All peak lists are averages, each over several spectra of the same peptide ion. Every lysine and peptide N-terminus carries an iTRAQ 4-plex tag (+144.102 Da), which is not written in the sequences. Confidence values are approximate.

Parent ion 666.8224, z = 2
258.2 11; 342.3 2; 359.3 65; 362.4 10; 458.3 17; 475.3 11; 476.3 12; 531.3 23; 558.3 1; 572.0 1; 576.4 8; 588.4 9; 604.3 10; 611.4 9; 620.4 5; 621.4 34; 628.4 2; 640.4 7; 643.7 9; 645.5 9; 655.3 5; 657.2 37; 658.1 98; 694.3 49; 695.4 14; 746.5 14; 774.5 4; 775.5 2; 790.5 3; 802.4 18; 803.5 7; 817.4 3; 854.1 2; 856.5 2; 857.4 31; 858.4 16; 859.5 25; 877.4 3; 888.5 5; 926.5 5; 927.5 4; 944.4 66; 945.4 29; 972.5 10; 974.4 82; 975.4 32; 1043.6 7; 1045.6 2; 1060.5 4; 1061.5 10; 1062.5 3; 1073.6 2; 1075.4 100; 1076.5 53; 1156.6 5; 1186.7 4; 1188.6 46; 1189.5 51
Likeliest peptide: IMSYYGDSPR
Certainty: 99%
Also possible: none close
Elemental formula: C56[13C]3H89N14[15N]O18S | Calculated monoisotopic mass: 1331.6302 Da | Share of listed intensity explained: 74% | Order taken from the database: P9-R10
Peak identities: 1075.4 -> y9, 658.1 -> p-H2O(2+), 974.4 -> b7, 944.4 -> y8, 359.3 -> y3, 1076.5 -> y9 iso1, 694.3 -> y6, 621.4 -> b4-H2O, 975.4 -> b7 iso1, 857.4 -> y7, 945.4 -> y8 iso1, 859.5 -> b6, 531.3 -> y5, 802.4 -> b5, 458.3 -> b3-H2O, 858.4 -> y7 iso1, 695.4 -> y6 iso1, 476.3 -> b3, 258.2 -> b1, 1061.5 -> b8, 611.4 -> a4, 803.5 -> b5 iso1, 1043.6 -> b8-H2O, 926.5 -> y8-H2O, 1062.5 -> b8 iso1, 342.3 -> y3-NH3

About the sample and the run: Organism(s): Arabidopsis thaliana. Peptides were fragmented with CID. Fragment tolerance: 0.5 m/z.